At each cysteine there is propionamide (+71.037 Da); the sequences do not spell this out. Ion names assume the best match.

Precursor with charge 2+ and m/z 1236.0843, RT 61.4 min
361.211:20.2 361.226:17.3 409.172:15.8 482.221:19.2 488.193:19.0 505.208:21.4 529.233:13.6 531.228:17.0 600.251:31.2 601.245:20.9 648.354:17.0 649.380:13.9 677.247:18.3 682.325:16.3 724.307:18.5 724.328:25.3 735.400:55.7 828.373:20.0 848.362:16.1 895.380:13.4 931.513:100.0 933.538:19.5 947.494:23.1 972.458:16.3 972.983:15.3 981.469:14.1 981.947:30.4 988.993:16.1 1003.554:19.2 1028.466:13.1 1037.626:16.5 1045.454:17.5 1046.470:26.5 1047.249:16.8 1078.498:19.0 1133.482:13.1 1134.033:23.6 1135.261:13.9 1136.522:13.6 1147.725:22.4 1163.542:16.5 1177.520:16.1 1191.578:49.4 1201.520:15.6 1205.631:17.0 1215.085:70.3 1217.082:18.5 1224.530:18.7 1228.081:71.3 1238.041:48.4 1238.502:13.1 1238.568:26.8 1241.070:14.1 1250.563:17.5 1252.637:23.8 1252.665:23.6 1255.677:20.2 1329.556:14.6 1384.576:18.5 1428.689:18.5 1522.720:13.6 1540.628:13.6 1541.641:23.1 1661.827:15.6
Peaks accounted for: none made
Peptide call: not identified
Measured neutral mass: 2470.154 Da

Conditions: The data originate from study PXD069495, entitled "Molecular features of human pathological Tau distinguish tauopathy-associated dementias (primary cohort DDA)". The biological material was derived from Homo sapiens. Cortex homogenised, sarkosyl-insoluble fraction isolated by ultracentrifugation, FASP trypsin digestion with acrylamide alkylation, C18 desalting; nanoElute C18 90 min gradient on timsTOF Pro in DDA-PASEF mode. Experimental condition: material: cerebral cortex; clinical group: chronic traumatic encephalopathy; extract: sarkosyl-insoluble fraction. Enzyme used for proteolysis: trypsin. The instrument used was timsTOF Pro.